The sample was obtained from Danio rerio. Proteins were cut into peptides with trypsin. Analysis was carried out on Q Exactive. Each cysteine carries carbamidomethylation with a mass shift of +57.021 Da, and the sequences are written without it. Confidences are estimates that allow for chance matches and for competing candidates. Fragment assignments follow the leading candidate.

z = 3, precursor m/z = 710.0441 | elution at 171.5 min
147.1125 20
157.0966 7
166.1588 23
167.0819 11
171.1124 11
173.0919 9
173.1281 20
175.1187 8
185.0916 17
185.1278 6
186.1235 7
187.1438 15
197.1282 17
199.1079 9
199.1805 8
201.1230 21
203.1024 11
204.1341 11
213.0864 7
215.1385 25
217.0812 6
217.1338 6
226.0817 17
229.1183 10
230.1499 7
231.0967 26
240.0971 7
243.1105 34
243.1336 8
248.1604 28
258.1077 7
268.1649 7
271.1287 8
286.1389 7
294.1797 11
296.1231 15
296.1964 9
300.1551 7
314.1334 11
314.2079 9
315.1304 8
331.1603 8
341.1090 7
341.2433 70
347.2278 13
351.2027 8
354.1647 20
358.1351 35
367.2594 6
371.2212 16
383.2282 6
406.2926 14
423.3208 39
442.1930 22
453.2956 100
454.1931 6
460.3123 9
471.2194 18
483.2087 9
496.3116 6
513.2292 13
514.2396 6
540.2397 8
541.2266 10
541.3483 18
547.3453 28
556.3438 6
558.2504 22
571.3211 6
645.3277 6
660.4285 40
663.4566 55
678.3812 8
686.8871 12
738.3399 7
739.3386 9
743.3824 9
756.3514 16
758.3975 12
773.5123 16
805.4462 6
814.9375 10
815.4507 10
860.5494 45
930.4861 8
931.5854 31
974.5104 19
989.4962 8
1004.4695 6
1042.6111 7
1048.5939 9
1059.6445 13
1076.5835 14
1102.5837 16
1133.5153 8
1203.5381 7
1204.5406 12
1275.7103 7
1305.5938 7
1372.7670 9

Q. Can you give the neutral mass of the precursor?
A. Taking the proton mass 1.00728 off the m/z and then multiplying by 3 gives 2127.110 Da.

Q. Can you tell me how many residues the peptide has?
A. 20 residues long.

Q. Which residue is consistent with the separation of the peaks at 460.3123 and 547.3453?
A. Measured gap 87.0330 versus residue mass 87.0320: a match to serine (S).

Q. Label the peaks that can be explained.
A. 147.1125 [y1 +K] | 248.1604 [y2 +T] | 347.2278 [y3 +V] | 460.3123 [y4 +L] | 547.3453 [y5 +S] | 660.4285 [y6 +L] | 773.5123 [y7 +I] | 860.5494 [y8 +S] | 931.5854 [y9 +A] | 1059.6445 [y10 +Q] | 1275.7103 [y12 +SE] | 1372.7670 [y13 +P] | 686.8871 [y13(2+)] | 243.1105 [b2 +NQ] | 358.1351 [b3 +D] | 471.2194 [b4 +L] | 558.2504 [b5 +S] | 756.3514 [b7 +PT] | 230.1499 [y2-H2O] | 1042.6111 [y10-NH3] | 226.0817 [b2-NH3] | 341.1090 [b3-NH3] | 454.1931 [b4-NH3] | 540.2397 [b5-H2O] | 541.2266 [b5-NH3] | 738.3399 [b7-H2O] | 286.1389 [int(SPT)] | 296.1231 [int(PSE-H2O)] | 296.1964 [int(SIL-H2O)] | 314.1334 [int(PSE)] | 314.2079 [int(SIL)] | 442.1930 [int(PSEQ)] | 513.2292 [int(PSEQA)]

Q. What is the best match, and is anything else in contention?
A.
- NQDLSPTPSEQASILSLVTK: 0.99

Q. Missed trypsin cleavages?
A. There are none.

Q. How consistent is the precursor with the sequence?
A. m/z calculated: 710.0426. Resulting error: +2.1 ppm.